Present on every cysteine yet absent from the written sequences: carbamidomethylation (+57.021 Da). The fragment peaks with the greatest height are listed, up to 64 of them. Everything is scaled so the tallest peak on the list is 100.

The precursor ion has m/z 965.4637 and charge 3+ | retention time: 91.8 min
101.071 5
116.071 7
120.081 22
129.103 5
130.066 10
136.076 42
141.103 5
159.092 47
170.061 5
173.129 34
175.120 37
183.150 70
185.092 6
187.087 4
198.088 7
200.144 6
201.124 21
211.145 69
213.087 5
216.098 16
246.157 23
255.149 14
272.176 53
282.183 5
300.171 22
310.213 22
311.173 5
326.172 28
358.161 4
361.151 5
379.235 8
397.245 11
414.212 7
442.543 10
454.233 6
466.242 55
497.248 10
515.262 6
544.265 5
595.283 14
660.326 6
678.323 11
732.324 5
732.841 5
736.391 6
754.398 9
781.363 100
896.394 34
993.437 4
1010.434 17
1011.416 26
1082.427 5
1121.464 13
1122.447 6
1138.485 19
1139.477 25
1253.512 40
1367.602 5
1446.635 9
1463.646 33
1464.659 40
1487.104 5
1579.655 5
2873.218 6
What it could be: {"WINTYPIVSIEDPLDQNDWEGYAR": "99%"}
Theoretical neutral mass: 2893.3559 Da; Precursor mass error: +4.6 ppm; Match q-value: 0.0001; From protein: Enolase (eno, A0AA87NK67); Residues whose order the peaks leave open: W1-I2, P6-D12, P13-L14, G21-Y22
Peak identities: [(101.071, "immonium Q"), (136.076, "immonium Y"), (159.092, "immonium W"), (173.129, "int(SI-CO)"), (175.120, "y1"), (183.150, "int(PI-CO)"), (185.092, "int(DP-CO)"), (198.088, "int(NT-H2O)"), (201.124, "int(SI)"), (211.145, "int(PI)"), (213.087, "int(DP)"), (216.098, "int(NT)"), (246.157, "y2"), (272.176, "a2"), (300.171, "b2"), (310.213, "int(PIV)"), (326.172, "int(DPL)"), (358.161, "int(IED)"), (397.245, "int(PIVS)"), (414.212, "b3"), (454.233, "int(PLDQ)"), (466.242, "y4"), (497.248, "b4-H2O"), (515.262, "b4"), (595.283, "y5"), (660.326, "b5-H2O"), (678.323, "b5"), (732.324, "y12^2"), (781.363, "y6"), (896.394, "y7"), (1010.434, "y8"), (1121.464, "y9-NH3"), (1138.485, "y9"), (1253.512, "y10"), (1446.635, "y12-NH3"), (1463.646, "y12"), (1464.659, "y12+i")]

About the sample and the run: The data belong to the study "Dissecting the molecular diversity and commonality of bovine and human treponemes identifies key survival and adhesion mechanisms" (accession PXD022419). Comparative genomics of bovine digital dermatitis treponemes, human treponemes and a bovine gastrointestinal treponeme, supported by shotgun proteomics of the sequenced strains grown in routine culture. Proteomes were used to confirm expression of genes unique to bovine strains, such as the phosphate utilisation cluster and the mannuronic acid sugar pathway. Experimental condition: organism: Treponema sp. T19; material: cell pellet. Digestion was done with trypsin. The experiment used Q Exactive as its mass spectrometer.